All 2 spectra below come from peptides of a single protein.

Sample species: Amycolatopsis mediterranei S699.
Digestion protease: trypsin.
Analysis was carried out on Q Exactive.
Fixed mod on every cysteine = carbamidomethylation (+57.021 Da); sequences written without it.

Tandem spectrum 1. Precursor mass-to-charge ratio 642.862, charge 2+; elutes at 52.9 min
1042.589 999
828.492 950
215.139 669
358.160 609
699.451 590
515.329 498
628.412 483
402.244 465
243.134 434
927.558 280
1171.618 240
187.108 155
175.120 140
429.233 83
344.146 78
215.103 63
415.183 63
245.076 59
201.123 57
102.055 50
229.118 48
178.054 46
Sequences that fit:
1) LEDVEALLGGLR [secure]
Fragment annotation:
* 1042.589 = y10
* 828.492 = y8
* 215.139 = a2
* 358.160 = b3
* 699.451 = y7
* 515.329 = y5
* 628.412 = y6
* 402.244 = y4
* 243.134 = b2
* 927.558 = y9
* 187.108 = DV-CO internal
* 175.120 = y1
* 344.146 = EDV internal
* 215.103 = DV internal
* 415.183 = DVEA internal
* 245.076 = ED internal
* 201.123 = VE-CO internal
* 102.055 = immonium E
* 229.118 = VE internal

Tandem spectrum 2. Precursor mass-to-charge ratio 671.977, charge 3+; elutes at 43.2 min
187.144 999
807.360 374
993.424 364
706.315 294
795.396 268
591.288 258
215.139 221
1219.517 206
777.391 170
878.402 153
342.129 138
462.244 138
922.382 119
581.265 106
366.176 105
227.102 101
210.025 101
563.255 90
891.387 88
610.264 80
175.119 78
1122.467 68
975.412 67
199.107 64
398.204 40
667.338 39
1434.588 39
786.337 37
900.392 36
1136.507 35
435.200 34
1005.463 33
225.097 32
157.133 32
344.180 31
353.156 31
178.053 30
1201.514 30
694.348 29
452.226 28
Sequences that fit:
1) TLEVHSQPEDATDEWTR [secure]
Fragment annotation:
* 187.144 = a2
* 807.360 = y6
* 993.424 = y8
* 706.315 = y5
* 795.396 = b7
* 591.288 = y4
* 215.139 = b2
* 1219.517 = y10
* 777.391 = b7-H2O
* 878.402 = y7
* 342.129 = PED internal
* 462.244 = y3
* 366.176 = EVH internal
* 227.102 = PE internal
* 891.387 = y15-H2O++
* 610.264 = y10++
* 175.119 = y1
* 1122.467 = y9
* 975.412 = y8-H2O
* 199.107 = PE-CO internal
* 398.204 = b7++
* 667.338 = b6
* 786.337 = y13++
* 900.392 = y15++
* 1136.507 = b10
* 225.097 = HS internal
* 344.180 = b3
* 353.156 = HSQ internal
* 1201.514 = y10-H2O
* 452.226 = VHSQ internal

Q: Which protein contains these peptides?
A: 6-deoxyerythronolide-B synthase (RAM_03170, A0A9R0NR77).